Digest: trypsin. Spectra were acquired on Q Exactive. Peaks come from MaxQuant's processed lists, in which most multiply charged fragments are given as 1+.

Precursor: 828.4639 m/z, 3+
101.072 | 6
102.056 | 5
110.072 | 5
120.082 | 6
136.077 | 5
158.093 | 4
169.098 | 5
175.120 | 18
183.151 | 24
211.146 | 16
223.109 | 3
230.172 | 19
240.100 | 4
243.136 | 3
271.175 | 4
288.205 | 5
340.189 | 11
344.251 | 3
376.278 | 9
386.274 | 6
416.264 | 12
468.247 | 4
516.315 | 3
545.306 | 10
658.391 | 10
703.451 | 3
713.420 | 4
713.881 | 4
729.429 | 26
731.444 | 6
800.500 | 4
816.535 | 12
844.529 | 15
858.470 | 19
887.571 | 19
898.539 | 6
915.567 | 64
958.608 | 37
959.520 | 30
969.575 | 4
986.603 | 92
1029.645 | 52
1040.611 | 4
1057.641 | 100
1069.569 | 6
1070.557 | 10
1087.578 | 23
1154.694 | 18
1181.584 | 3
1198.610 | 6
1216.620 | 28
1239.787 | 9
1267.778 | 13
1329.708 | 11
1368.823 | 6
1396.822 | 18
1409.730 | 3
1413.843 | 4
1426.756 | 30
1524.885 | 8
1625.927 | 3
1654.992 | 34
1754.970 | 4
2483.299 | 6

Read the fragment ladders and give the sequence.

The neutral mass calculated from the precursor m/z 828.4639 and charge 3+ is 2482.370 Da.

In the y series, reading runs from the C-terminus and begins at water plus a proton (19.018):
y1 175.120: +156.102 = R
y2 288.205: +113.085 = L/I
y3 416.264: +128.059 = Q
y4 545.306: +129.042 = E
y5 658.391: +113.085 = L/I
y6 729.429: +71.038 = A
y7 858.470: +129.041 = E
y8 959.520: +101.050 = T
y9 1087.578: +128.058 = Q
y10 1216.620: +129.042 = E
y11 1329.708: +113.088 = L/I
y12 1426.756: +97.048 = P
From the last y ion to the whole peptide (MH+): 1056.62 = a gap that this step does not resolve

b ions, from the N-terminus, starting at a proton (1.007):
b1 386.274: +385.267 = R with the terminal +229.16
b(n) 731.444: +345.170 = a gap that this step does not resolve
b(n) 844.529: +113.085 = L/I
b(n) 915.567: +71.038 = A
b(n) 986.603: +71.036 = A
b(n) 1057.641: +71.038 = A
b(n) 1154.694: +97.053 = P
b(n) 1267.778: +113.084 = L/I
b(n) 1396.822: +129.044 = E
b(n) 1524.885: +128.063 = Q
b(n) 1625.927: +101.042 = T
b(n) 1754.970: +129.043 = E

So far the sequence reads [TMT6plex]-R[345.170 Da]LAAAPLEQTEALEQLR, with masses in place of the unread parts. L is written for L/I.

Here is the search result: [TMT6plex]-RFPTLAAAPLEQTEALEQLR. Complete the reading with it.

345.170 Da is FPT, whose residues add up to 345.169.
The peptide's calculated mass is 2482.375 Da.

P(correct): 99%
Identified fragments: imm. Q 101.07, imm. E 102.06, imm. F 120.08, y1-NH3 158.09, internal-AP 169.10, y1 175.12, internal-PL-CO 183.15, internal-PL 211.15, whole tag 230.17, internal-LE 243.14, y2-NH3 271.18, y2 288.21, internal-PLE 340.19, b1 386.27, y3 416.26, internal-PLEQ 468.25, b2-NH3 516.32, y4 545.31, y5 658.39, a4 703.45, y12²⁺ 713.88, y6 729.43, b4 731.44, a5 816.54, b5 844.53, y7 858.47, a6 887.57, b6-NH3 898.54, b6 915.57, a7 958.61, y8 959.52, b7-NH3 969.58, b7 986.60, a8 1029.65, b8-NH3 1040.61, b8 1057.64, y9-H2O 1069.57, y9-NH3 1070.56, y9 1087.58, b9 1154.69, y10-H2O 1198.61, y10 1216.62, a10 1239.79, b10 1267.78, y11 1329.71, a11 1368.82, b11 1396.82, y12-NH3 1409.73, y12 1426.76, b12 1524.89, b13 1625.93, b14 1754.97